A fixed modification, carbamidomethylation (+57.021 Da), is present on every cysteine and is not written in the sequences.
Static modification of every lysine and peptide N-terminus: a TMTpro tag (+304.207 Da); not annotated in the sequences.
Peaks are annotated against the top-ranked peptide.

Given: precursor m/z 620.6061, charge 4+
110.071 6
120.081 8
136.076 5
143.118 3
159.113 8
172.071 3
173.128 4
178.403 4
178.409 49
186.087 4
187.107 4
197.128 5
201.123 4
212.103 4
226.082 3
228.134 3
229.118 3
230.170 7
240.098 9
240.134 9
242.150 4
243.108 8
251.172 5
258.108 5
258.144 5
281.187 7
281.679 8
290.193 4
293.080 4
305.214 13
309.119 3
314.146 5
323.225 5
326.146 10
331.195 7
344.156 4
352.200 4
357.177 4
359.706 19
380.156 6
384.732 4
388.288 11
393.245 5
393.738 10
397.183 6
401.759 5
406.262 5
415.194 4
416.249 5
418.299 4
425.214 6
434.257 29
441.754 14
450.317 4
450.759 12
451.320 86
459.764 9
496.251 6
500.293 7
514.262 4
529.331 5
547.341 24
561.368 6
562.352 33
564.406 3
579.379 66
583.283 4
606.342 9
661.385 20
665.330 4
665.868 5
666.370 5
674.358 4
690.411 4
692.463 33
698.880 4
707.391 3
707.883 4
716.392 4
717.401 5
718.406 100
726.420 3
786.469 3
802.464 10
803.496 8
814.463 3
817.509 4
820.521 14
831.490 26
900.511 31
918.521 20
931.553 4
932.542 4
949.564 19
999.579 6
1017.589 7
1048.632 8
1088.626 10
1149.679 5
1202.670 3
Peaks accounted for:
718.406  b4+
451.320  y1+
579.379  y2+
562.352  y2-NH3+
692.463  y3+
900.511  b6-H2O+
434.257  b1+
831.490  b5+
547.341  b2+
661.385  b3+
918.521  b6+
949.564  y5+
820.521  y4+
305.214  tag ion
1088.626  b8+
326.146  internal NQT-H2O
240.098  internal EQ-H2O
240.134  internal GIS-H2O
803.496  y4-NH3+
281.679  y2-NH3++
159.113  internal SV-CO
243.108  internal NQ
1048.632  y6+
1017.589  b7+
561.368  y2-H2O+
999.579  b7-H2O+
1149.679  y7+
314.146  internal ANQ
258.108  internal EQ
529.331  b2-H2O+
258.144  internal GIS
406.262  a1+
187.107  internal SV
344.156  internal NQT
290.193  y2++
932.542  y5-NH3+
201.123  internal IS
931.553  y5-H2O+
690.411  a4+
173.128  internal IS-CO
415.194  internal ANQT
186.087  internal AN
242.150  internal QL
357.177  internal VEQ
172.071  internal NG
814.463  b5-NH3+
229.118  internal VE
228.134  internal IN
1202.670  b9+
Call: EINGISVANQTVEQLQK, probability 99%
Modifications: only the fixed ones
Theoretical neutral mass: 2478.3939 Da
Mass error: +0.6 ppm
Bonds covered: 16 of 16
Measured neutral mass: 2478.395 Da
Stretches of unproven order: none

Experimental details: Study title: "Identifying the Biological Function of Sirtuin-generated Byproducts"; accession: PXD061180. Sample source (organism): Homo sapiens. HCT116 NP-40 lysates treated 30 min with 1 mM metabolite or water, heated 48-58 °C, soluble fraction pooled, SP3 trypsin/LysC digestion, TMTpro labelling, basic RP fractionation (12 fractions), nanoLC-MS/MS on Orbitrap Fusion Lumos, HCD MS2. Recorded for this sample: strain: HCT116; material: cell lysate; extract: soluble fraction after 48-58 °C heat gradient; multiplexed treatments: water control, O-acetyl-ADP-ribose, ADP-ribose, nicotinamide, NAD, AMP (1 mM each). Protease used: trypsin. Peptides were fragmented with HCD and the spectra were recorded on Orbitrap Fusion Lumos.